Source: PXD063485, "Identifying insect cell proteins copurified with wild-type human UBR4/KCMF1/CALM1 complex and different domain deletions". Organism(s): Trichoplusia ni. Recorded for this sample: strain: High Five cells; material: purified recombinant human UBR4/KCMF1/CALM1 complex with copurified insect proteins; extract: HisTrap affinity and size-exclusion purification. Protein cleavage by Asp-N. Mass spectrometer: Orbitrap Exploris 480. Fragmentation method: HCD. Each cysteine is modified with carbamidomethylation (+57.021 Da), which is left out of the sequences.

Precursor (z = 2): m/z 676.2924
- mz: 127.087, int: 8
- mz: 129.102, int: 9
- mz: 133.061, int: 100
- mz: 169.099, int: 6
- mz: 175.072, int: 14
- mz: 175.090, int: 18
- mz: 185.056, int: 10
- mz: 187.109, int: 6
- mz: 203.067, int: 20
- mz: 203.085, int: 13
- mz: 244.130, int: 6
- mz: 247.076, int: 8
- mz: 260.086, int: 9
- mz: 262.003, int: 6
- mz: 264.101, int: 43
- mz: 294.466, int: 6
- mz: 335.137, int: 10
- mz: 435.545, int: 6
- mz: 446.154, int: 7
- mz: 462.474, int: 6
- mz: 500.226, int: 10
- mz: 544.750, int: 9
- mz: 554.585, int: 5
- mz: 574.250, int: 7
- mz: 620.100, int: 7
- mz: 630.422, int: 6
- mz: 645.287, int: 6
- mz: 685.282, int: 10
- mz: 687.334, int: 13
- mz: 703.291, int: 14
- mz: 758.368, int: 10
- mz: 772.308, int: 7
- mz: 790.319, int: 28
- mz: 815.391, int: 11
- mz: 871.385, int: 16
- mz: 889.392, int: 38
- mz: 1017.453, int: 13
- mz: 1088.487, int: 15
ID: DSGADKESVQAMN
Estimated probability: 99%
Modifications: none; Molecular formula: C52H86N16O24S; Calculated monoisotopic mass: 1350.5722 Da; Share of listed intensity explained: 82%; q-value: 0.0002; Protein match: LOW QUALITY PROTEIN: baculoviral IAP repeat-containing protein 6-like (LOC113492500, A0A7E5VBV7); Residues: 461-473; Protein's organism: Trichoplusia ni; Order not shown by the fragments: D1-S2, A4-D5
Fragment assignments: y_1 (133.061) | y_2 (264.101) | y_3 (335.137) | b_2 (203.067) | b_3 (260.086) | b_5 (446.154) | b_6 (574.250) | b_7 (703.291) | b_8 (790.319) | b_9 (889.392) | b_10 (1017.453) | b_11 (1088.487) | b_11^2 (544.750) | y_2-NH3 (247.076) | b_2-H2O (185.056) | b_7-H2O (685.282) | b_8-H2O (772.308) | b_9-H2O (871.385) | b_10-H2O^2 (500.226) | a_2 (175.072) | int. SV-H2O (169.099) | int. AM-CO (175.090) | int. SV (187.109) | int. AM (203.085) | int. DK (244.130)